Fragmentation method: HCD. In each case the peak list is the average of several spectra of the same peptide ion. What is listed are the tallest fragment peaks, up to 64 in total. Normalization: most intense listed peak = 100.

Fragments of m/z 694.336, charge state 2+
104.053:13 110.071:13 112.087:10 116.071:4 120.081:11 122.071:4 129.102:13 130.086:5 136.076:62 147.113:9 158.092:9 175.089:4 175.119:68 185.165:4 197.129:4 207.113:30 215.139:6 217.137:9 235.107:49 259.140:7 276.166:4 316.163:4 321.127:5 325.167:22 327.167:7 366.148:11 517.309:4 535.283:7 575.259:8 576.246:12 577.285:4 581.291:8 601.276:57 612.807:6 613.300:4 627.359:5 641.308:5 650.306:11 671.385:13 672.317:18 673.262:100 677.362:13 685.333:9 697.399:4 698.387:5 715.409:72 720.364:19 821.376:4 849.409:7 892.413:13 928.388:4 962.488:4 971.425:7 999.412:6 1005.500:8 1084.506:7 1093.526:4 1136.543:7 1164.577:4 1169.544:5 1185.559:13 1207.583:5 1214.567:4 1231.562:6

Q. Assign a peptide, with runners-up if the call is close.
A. YAMIGDPTGALTR and a sodium ion in place of a proton (+21.982 Da), position not fixed by the fragments - almost certain, 99%

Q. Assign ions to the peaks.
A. imm. M at 104.053, imm. R-NH3 at 112.087, imm. Y at 136.076, y1-NH3 at 158.092, y1 at 175.119, LT-H2O internal at 197.129, a2 at 207.113, LT internal at 215.139, b2 at 235.107, y2-NH3 at 259.140, y2 at 276.166, AMI internal at 316.163, PTGA internal at 327.167, b3 at 366.148, y5 at 517.309, y11++ at 577.285, y12++ at 612.807, y12++ iso1 at 613.300, b6 at 673.262, precursor-H2O++ at 685.333, y7-H2O at 697.399, y7-NH3 at 698.387, y7 at 715.409, y9-NH3 at 892.413, b9 at 928.388, a10 at 971.425, b10 at 999.412, y10-NH3 at 1005.500, y11-NH3 at 1136.543, y12-NH3 at 1207.583